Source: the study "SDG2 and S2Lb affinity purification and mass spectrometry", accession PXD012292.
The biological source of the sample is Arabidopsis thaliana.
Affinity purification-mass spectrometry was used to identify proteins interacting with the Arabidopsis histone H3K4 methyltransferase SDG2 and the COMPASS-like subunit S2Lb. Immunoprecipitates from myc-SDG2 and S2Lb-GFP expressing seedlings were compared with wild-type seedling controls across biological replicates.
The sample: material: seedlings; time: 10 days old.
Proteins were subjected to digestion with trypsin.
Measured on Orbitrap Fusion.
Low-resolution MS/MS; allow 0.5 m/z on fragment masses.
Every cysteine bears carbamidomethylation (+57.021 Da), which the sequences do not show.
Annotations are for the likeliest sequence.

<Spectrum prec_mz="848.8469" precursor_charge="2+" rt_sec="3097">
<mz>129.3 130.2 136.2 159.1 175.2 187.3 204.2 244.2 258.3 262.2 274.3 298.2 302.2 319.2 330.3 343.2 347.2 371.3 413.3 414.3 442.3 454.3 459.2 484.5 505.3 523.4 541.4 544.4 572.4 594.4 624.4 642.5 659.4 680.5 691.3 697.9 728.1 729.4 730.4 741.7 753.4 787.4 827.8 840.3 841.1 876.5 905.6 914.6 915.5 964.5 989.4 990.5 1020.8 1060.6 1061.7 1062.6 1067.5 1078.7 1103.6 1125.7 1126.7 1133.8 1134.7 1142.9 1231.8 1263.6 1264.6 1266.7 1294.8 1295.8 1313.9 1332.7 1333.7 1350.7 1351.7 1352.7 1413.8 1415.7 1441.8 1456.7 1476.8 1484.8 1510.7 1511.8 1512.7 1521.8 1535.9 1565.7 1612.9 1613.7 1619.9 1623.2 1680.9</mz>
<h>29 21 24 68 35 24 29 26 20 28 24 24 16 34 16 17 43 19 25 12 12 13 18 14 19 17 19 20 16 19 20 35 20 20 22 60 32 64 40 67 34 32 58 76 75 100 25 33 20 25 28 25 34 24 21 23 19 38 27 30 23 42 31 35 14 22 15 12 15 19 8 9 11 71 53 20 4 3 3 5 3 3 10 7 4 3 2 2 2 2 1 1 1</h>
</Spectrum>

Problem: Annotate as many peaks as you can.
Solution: [(298.2, "y3"), (413.3, "y4"), (541.4, "y5"), (642.5, "y6"), (729.4, "y7"), (876.5, "y8"), (989.4, "y9"), (1103.6, "y10"), (1263.6, "y11"), (1350.7, "y12"), (1510.7, "y13"), (347.2, "b2"), (523.4, "y5-H2O"), (624.4, "y6-H2O"), (1332.7, "y12-H2O"), (1333.7, "y12-NH3"), (691.3, "b5-NH3"), (1266.7, "b10-H2O"), (319.2, "a2"), (840.3, "parent-H2O++"), (1264.6, "y11 13C"), (1351.7, "y12 13C"), (1511.8, "y13 13C")]

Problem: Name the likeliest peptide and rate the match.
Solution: WCSCNIFSTQDHAA
Assignment confidence: 99%

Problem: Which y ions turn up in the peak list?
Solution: y3, y4, y5, y6, y7, y8, y9, y10, y11, y12 and y13.

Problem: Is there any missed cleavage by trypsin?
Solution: None were missed.